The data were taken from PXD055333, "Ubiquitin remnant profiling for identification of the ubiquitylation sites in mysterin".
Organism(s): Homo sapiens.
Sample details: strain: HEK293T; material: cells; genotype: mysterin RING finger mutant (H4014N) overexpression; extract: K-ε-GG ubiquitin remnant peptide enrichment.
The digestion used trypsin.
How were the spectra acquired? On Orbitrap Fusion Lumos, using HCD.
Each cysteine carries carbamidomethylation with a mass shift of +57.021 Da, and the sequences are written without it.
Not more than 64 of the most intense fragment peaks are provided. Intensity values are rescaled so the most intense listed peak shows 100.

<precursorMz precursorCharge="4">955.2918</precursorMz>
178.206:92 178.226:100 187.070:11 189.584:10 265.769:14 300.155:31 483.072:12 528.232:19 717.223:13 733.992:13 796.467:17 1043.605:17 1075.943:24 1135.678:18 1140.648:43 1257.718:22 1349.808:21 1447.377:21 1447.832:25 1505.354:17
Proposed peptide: EGLVPVSEDPVAIK(+114.04)IAELLENVTLIHKPVSLQPR
Confidence in the match: 55%
Interpreted peaks: y7 (796.467); y18^2 (1043.605); y30^3 (1140.648); b2 (187.070); b3 (300.155); internal PVSED (528.232)